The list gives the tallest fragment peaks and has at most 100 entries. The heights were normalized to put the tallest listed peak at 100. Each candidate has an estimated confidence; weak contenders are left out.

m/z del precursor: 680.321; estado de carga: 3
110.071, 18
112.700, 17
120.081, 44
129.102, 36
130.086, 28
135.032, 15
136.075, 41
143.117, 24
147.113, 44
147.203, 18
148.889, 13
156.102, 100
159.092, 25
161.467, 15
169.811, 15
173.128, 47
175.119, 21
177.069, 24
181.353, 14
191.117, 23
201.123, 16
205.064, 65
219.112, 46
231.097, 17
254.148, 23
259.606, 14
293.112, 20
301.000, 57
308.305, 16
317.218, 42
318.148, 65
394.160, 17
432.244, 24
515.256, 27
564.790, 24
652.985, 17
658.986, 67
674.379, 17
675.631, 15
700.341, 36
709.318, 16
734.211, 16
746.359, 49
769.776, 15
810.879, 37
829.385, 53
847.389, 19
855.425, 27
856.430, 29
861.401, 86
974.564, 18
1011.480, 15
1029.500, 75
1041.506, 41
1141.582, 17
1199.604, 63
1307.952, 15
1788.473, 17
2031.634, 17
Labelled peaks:
m/z 147.11: y1
m/z 317.22: y3
m/z 432.24: y4
m/z 700.34: y6
m/z 829.39: y7
m/z 1029.50: y8
m/z 515.26: y8^2
m/z 564.79: y9^2
m/z 1199.60: y10
m/z 746.36: y12^2
m/z 810.88: y13^2
m/z 861.40: y14^2
m/z 205.06: b2
m/z 318.15: b3
m/z 129.10: y1-H2O
m/z 130.09: y1-NH3
m/z 254.15: b3-CH4SO
m/z 177.07: a2
m/z 658.99: prec-CH4SO^3
m/z 231.10: internal-TE
m/z 293.11: internal-EY
m/z 394.16: internal-TEY
m/z 110.07: immonium H
m/z 136.08: immonium Y
Assignment: M[Oxidation]GLTEYEAVK[Lactyl]EMHDGIK
Assignment confidence: probable, 90%
Not ruled out: n/a
Chemical formula: C87H139N21O31S2
Theoretical neutral mass: 2037.9387 Da
Cleavages seen: 12 of 16
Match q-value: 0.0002

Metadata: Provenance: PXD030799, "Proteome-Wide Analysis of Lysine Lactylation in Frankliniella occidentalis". Species of origin: Frankliniella sp. BIOUG14947-G11. Whole thrips ground in liquid nitrogen, urea lysis, TCA precipitation, trypsin digestion, anti-L-lactyllysine antibody immunoaffinity enrichment; nanoLC reversed-phase C18, 60 min gradient, Orbitrap data-dependent MS/MS (HCD). Recorded for this sample: material: whole insect; extract: anti-lactyllysine immunoaffinity enrichment. Peptides were generated by digestion with trypsin. The measurements used Q Exactive HF as the mass spectrometer and HCD for fragmentation.